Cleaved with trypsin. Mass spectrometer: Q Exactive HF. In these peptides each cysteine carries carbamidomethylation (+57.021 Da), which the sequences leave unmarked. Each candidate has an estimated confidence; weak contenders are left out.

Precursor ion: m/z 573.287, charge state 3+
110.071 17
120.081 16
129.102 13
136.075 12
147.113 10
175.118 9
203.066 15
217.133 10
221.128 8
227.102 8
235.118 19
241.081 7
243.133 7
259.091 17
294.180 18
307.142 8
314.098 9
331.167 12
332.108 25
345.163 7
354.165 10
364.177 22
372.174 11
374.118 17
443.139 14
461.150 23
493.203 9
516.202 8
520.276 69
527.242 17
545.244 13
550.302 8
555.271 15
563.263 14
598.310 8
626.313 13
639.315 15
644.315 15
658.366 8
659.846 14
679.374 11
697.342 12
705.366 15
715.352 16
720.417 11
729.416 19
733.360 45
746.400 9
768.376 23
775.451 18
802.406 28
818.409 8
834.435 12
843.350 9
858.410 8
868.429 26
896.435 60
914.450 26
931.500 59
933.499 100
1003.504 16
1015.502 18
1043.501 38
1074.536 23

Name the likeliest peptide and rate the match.
HPFYVAAQFHPEFK (secure, 99%)

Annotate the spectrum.
147.11: y1 | 294.18: y2 | 520.28: y4 | 1003.50: y8 | 1074.54: y9 | 235.12: b2 | 545.24: b4 | 644.32: b5 | 715.35: b6 | 914.45: b8 | 129.10: y1-H2O | 733.36: y12-H2O²⁺ | 364.18: b3-H2O | 527.24: b4-H2O | 626.31: b5-H2O | 697.34: b6-H2O | 768.38: b7-H2O | 896.44: b8-H2O | 1043.50: b9-H2O | 227.10: internal PE | 110.07: imm(H) | 120.08: imm(F) | 136.08: imm(Y)

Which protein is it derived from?
CTP synthase (PPAR00522_LOCUS21650, A0A7S0VQB1, Polytomella parva), residues 519 to 532.

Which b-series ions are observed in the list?
b2, b4, b5, b6 and b8.

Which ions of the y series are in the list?
y1, y2, y4, y8 and y9.

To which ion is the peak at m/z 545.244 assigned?
Ion: b4. m/z: 545.244. Corresponds to the first 4 residues (HPFY), charge 1+.